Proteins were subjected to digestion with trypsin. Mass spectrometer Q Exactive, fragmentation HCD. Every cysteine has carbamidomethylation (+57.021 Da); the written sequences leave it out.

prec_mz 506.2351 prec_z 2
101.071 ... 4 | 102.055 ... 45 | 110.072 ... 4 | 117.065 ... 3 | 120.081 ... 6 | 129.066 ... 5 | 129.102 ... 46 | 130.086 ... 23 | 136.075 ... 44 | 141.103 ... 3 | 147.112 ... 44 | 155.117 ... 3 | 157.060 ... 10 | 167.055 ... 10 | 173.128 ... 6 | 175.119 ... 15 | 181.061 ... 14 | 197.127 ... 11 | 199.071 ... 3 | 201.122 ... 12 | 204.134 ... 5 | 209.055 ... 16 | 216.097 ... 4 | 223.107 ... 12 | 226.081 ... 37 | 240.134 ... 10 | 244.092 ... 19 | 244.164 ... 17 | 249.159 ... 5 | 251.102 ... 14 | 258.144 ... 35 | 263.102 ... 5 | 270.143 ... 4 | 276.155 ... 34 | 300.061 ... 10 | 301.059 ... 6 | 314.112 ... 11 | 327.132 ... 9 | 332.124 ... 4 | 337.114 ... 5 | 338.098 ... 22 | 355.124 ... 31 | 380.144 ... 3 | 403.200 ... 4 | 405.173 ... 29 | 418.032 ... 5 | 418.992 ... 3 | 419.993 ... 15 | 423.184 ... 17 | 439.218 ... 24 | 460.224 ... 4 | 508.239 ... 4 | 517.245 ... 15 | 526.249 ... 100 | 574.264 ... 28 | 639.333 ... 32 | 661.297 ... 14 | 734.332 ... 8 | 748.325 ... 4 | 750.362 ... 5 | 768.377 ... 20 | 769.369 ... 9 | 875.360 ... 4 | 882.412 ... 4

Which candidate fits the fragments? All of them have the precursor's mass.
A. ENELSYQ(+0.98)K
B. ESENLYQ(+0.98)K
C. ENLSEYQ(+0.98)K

Option A: ENELSYQ(+0.98)K. b and y ions with a match: 8 for A, 4 for B and 6 for C.

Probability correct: 99%
Fragment assignments: 102.055 -> a1+ | 129.102 -> y1-H2O+ | 130.086 -> y1-NH3+ | 136.075 -> imm(Y) | 147.112 -> y1+ | 173.128 -> internal LS-CO | 201.122 -> internal LS | 216.097 -> a2+ | 223.107 -> internal SY-CO | 226.081 -> b2-H2O+ | 244.092 -> b2+ | 251.102 -> internal SY | 258.144 -> y2-H2O+ | 276.155 -> y2+ | 355.124 -> b3-H2O+ | 380.144 -> internal SYQ(+0.98) | 439.218 -> y3+ | 508.239 -> y4-H2O+ | 526.249 -> y4+ | 639.333 -> y5+ | 750.362 -> y6-H2O+ | 768.377 -> y6+ | 882.412 -> y7+